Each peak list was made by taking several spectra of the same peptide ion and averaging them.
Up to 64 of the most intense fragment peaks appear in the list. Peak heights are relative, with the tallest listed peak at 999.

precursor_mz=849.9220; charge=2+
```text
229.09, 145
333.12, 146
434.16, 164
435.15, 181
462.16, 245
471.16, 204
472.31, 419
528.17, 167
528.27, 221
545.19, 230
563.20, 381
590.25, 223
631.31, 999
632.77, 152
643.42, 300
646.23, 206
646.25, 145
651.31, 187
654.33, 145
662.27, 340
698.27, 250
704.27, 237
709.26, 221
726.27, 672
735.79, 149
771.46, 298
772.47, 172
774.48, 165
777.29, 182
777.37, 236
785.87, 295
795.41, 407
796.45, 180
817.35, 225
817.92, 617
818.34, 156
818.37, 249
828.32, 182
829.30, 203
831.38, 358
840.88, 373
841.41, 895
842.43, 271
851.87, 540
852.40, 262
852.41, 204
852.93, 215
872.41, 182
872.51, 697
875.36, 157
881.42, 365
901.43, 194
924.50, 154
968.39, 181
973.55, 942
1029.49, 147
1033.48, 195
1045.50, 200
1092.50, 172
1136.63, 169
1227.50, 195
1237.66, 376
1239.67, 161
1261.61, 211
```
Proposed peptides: {"GAM[Oxidation]GETYTTEGIALIR": "99%"}
Formula: C72H119N19O26S
Calculated monoisotopic mass: 1697.8294 Da
Order not shown by the fragments: G1-A2, M3-G4, E10-I12, A13-R16
Fragment annotation:
- 333.12: b4
- 434.16: a5
- 435.15: internal M[Oxidation]GET
- 462.16: b5
- 472.31: y4
- 545.19: b6-H2O
- 563.20: b6
- 662.27: b7-CH4SO
- 698.27: a7
- 726.27: b7
- 771.46: y7
- 772.47: y7 isotope
- 777.37: y14-NH3 2+
- 785.87: y14 2+
- 817.92: prec-CH4SO 2+
- 840.88: prec-H2O 2+
- 841.41: prec-NH3 2+
- 872.51: y8
- 973.55: y9
- 1136.63: y10
- 1227.50: b12
- 1237.66: y11

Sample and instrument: The analysed material came from Zea mays. Peptides were fragmented with CID.